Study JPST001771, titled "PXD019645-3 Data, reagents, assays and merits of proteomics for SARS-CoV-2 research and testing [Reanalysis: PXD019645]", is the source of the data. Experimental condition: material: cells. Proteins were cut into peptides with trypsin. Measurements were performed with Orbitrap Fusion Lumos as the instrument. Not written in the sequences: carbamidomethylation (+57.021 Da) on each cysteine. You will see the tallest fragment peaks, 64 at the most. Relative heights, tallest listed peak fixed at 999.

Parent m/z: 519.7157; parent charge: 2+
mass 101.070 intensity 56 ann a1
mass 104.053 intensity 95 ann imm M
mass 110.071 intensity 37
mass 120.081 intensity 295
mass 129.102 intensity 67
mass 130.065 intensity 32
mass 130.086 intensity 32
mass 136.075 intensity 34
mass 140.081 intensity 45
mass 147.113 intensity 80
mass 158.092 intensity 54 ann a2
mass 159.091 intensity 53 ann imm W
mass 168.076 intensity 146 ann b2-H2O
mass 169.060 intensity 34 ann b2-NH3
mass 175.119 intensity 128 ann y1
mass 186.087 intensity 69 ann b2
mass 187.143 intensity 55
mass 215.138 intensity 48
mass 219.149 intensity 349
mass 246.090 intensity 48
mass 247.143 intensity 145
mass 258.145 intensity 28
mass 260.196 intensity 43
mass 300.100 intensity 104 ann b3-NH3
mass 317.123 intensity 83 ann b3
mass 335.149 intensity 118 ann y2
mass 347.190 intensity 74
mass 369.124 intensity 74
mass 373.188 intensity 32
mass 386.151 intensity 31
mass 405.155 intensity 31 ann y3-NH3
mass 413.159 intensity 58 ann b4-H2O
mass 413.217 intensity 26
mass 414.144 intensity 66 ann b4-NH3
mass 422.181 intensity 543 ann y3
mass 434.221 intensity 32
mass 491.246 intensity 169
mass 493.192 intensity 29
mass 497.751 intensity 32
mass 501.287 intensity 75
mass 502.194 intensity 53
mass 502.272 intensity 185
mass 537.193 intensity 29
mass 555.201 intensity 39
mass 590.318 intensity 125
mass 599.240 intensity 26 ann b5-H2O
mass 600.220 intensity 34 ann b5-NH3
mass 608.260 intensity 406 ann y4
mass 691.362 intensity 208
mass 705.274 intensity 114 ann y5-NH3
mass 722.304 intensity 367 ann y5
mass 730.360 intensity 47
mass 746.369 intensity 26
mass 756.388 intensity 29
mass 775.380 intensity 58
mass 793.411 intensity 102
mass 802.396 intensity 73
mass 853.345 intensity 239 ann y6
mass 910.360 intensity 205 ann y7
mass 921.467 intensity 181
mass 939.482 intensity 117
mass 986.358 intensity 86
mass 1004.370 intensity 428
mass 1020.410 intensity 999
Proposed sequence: QGMNWSCR
Reliability: secure
Runners-up: none found
Mods: only the fixed ones
Calculated mass: 1037.4171 Da
Precursor error: -0.3 ppm
Explained intensity: 39%
Bonds covered: 7 of 7
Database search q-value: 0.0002
Precursor neutral mass: 1037.417 Da